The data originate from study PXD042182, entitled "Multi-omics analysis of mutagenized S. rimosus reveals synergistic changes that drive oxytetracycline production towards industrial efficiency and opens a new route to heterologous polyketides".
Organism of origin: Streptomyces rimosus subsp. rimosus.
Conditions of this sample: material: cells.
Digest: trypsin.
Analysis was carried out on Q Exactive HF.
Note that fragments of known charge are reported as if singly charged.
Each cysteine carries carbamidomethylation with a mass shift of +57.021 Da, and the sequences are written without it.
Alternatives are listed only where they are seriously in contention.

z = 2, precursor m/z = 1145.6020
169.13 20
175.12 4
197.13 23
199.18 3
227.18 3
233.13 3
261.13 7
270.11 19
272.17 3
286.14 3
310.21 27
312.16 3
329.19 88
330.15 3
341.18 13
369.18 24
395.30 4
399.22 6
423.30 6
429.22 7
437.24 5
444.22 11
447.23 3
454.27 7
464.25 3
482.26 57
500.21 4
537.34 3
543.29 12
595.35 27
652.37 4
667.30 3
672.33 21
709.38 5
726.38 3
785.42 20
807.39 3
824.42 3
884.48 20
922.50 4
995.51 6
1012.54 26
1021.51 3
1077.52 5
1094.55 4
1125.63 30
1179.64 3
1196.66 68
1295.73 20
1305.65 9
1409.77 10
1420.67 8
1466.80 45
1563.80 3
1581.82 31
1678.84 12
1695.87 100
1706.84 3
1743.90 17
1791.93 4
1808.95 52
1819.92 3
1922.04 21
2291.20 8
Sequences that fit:
1. GDPVLINDGNVALQVIEVDGPR	99%
Formula: C99H164N28O34
Precursor error: -3.1 ppm
Cleavages seen: 19 of 21
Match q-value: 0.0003
Protein: Pyruvate kinase (pyk1, A0ABY3YYB1)
Position in protein: 118-139
Organism: Streptomyces rimosus
Observed mass: 2289.189 Da
Residues the ladder does not order: G1-P3
Marked peaks:
169.13	internal PV-CO
175.12	y1
197.13	internal PV
199.18	internal LI-CO
227.18	internal LI
270.11	b3
272.17	y2
310.21	internal PVL
312.16	internal DPV
329.19	y3
341.18	a4
369.18	b4
423.30	internal PVLI
444.22	y4
454.27	a5
464.25	b5-H2O
482.26	b5
537.34	internal PVLIN
543.29	y5
595.35	b6
652.37	internal PVLIND
672.33	y6
709.38	b7
785.42	y7
807.39	b8-NH3
824.42	b8
884.48	y8
995.51	y9-NH3
1012.54	y9
1077.52	b11-NH3
1094.55	b11
1125.63	y10
1179.64	y11-NH3
1196.66	y11
1295.73	y12
1409.77	y13
1466.80	y14
1563.80	y15-H2O
1581.82	y15
1678.84	y16-NH3
1695.87	y16
1791.93	y17-NH3
1808.95	y17
1922.04	y18